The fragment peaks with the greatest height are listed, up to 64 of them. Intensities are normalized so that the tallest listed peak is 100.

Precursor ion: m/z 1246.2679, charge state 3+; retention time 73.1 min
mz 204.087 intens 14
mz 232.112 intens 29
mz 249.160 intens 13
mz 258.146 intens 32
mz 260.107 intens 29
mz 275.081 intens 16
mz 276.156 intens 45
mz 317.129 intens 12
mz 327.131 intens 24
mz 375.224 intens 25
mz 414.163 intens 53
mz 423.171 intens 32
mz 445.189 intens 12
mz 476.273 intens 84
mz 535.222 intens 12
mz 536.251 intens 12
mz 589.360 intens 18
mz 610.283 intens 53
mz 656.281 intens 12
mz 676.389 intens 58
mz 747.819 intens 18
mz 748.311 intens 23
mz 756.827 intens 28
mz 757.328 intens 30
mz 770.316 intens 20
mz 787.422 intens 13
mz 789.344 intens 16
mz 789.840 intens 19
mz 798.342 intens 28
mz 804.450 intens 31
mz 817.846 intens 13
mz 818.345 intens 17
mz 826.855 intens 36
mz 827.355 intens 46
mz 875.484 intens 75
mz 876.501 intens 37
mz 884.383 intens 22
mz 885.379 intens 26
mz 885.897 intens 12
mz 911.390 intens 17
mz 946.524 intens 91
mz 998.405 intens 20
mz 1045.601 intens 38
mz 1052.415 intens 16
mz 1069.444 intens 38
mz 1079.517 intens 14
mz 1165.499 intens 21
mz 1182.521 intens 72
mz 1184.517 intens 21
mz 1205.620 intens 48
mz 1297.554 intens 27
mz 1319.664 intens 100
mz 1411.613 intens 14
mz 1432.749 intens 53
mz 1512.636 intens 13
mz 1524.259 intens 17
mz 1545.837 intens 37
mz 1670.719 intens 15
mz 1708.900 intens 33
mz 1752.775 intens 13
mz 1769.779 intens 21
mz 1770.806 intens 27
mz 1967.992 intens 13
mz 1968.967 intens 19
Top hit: SPGGDPVC[Carbamidomethyl]NNAIDNTTGVC[Carbamidomethyl]VYLLNC[Carbamidomethyl]VAAQSITVEK (0.98)
Chemical formula: C156H254N44O56S3
Calculated monoisotopic mass: 3735.7542 Da
Backbone bonds with an ion: 24 of 34
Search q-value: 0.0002
Source protein: Inter-alpha-trypsin inhibitor heavy chain H4-like isoform X1 (LOC113522488, A0A6J3CFW0)
Position in protein: 933-967
Species: Galleria mellonella
Observed mass: 3735.782 Da
Order taken from the database: S1-D5, P6-V7, N14-T15, T16-G17, C19-V20, E34-K35
Fragment ions: internal-VC[Carbamidomethyl]-CO (232.11), y2-H2O (258.15), internal-VC[Carbamidomethyl] (260.11), internal-C[Carbamidomethyl]N (275.08), y2 (276.16), internal-GVC[Carbamidomethyl] (317.13), internal-PGGD (327.13), y3 (375.22), b5 (414.16), internal-C[Carbamidomethyl]VY (423.17), internal-NC[Carbamidomethyl]VA (445.19), y4 (476.27), internal-C[Carbamidomethyl]VYL (536.25), y5 (589.36), b7 (610.28), internal-PVC[Carbamidomethyl]NNA (656.28), y6 (676.39), b8 (770.32), y7-NH3 (787.42), y7 (804.45), y8 (875.48), y9 (946.52), b10 (998.41), y10 (1045.60), b11-NH3 (1052.42), b11 (1069.44), b12-NH3 (1165.50), b12 (1182.52), y11 (1205.62), b13 (1297.55), y12 (1319.66), y13 (1432.75), b15 (1512.64), y14 (1545.84), b17 (1670.72), y15 (1708.90), b18 (1769.78), y17 (1967.99)

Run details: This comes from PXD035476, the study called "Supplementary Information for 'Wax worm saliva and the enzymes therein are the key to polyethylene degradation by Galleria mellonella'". Organism: Galleria mellonella. The protease here was trypsin. Acquisition instrument: Q Exactive HF.